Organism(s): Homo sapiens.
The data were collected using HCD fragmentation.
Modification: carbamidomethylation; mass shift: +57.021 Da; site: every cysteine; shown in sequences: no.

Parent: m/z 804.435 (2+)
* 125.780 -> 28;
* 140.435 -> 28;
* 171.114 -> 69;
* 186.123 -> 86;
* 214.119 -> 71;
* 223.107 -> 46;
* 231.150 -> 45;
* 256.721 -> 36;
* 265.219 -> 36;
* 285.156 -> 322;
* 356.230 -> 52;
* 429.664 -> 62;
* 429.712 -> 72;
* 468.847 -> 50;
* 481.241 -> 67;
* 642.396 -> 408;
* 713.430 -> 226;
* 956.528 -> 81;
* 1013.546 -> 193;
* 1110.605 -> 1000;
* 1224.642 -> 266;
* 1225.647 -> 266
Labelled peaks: y11 = 1110.605; y6 = 642.396; b3 = 285.156; y12 13C = 1225.647; y12 = 1224.642; y7 = 713.430; y10 = 1013.546; int. NV-CO = 186.123; y9 = 956.528; int. NV = 214.119; b2 = 171.114; b5-NH3 = 481.241
Potential peptides:
1) VANVNPGGWAPASVLR	99%
Formula: C72H114N22O20; Matched intensity: 87%; Organism: Homo sapiens; Residues whose order the peaks leave open: V1-A2, G8-W9, P11-R16